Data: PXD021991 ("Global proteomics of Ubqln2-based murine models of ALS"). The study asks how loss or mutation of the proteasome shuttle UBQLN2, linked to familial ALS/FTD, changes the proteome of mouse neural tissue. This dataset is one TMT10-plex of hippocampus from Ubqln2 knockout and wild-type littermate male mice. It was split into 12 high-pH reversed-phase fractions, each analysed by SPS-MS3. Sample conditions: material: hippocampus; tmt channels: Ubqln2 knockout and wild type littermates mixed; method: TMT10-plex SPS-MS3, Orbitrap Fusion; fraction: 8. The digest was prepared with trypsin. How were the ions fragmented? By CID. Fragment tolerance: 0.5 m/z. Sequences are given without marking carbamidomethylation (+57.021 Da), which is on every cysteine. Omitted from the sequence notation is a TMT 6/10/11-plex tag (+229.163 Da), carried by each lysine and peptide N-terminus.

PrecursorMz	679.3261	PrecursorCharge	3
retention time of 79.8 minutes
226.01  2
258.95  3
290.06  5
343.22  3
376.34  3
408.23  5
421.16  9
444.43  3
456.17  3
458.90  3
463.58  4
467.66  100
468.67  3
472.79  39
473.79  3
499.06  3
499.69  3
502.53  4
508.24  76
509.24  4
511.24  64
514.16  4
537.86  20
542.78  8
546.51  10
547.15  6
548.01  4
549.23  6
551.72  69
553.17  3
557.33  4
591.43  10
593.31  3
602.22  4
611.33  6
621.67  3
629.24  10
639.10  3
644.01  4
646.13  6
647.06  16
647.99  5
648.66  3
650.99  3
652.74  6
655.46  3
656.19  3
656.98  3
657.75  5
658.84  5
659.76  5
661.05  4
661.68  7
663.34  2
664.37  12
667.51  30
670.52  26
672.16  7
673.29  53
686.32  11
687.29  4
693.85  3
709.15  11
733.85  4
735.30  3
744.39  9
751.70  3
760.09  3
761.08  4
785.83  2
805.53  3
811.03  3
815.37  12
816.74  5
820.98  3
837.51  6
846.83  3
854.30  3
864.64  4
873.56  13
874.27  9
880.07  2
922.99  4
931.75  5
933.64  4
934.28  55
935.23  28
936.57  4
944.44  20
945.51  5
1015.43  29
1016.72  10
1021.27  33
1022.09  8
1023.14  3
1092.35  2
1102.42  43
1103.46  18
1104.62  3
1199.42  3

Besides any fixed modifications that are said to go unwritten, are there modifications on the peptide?
No, none.

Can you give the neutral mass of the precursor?
That works out to 2034.956 Da: (m/z − 1.00728) × 3.

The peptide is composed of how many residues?
Residues: 15.

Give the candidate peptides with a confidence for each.
ILTEEEASPQCQMDR
Conf.: very high, 99%

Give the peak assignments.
{"290.06": "y2", "343.22": "b1", "421.16": "y3", "456.17": "b2", "467.66": "y7++", "472.79": "b6++", "508.24": "b7++", "511.24": "y8++", "537.86": "y9-H2O++", "546.51": "y9++", "549.23": "y4", "551.72": "b8++", "557.33": "b3", "591.43": "b9-H2O++", "664.37": "b10++", "673.29": "precursor-H2O+++", "686.32": "b4", "687.29": "b4 isotope", "709.15": "y5", "744.39": "b11++", "815.37": "b5", "874.27": "b13++", "934.28": "y7", "935.23": "y7 isotope", "944.44": "b6", "945.51": "b6 isotope", "1015.43": "b7", "1021.27": "y8", "1022.09": "y8 isotope", "1092.35": "y9", "1102.42": "b8", "1103.46": "b8 isotope"}